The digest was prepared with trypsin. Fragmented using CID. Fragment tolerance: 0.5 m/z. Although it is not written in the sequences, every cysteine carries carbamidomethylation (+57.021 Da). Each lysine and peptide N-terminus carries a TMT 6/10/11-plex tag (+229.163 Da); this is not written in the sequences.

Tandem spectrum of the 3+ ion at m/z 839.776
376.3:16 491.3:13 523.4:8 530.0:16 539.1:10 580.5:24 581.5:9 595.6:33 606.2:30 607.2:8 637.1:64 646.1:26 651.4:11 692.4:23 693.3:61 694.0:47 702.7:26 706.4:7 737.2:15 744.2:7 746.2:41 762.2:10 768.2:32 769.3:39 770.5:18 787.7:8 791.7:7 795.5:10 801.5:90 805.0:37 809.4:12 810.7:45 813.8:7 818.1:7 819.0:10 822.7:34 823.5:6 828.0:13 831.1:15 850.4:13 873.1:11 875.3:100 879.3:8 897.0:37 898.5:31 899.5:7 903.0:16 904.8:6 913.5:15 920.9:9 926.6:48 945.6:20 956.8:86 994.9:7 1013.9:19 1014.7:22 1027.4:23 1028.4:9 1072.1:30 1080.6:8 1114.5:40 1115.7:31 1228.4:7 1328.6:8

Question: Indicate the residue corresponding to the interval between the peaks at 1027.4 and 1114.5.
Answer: With a residue mass of 87.0, serine (S) matches the gap of 87.1.

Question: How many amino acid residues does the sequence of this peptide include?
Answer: 18 residues.

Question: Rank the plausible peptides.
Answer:
1) DHPIPSTVITISEEYDDK (prob. 99%)

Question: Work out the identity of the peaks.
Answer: 376.3 (y1); 491.3 (y2); 539.1 (b8^2+); 595.6 (b9^2+); 606.2 (y3); 607.2 (y3 isotope); 646.1 (b10^2+); 692.4 (b4); 693.3 (b11-H2O^2+); 702.7 (b11^2+); 746.2 (b12^2+); 769.3 (y4); 770.5 (y4 isotope); 801.5 (b13-H2O^2+); 810.7 (b13^2+); 875.3 (b14^2+); 898.5 (y5); 899.5 (y5 isotope); 913.5 (y14^2+); 956.8 (b15^2+); 1013.9 (b16^2+); 1027.4 (y6); 1028.4 (y6 isotope); 1114.5 (y7); 1328.6 (y9)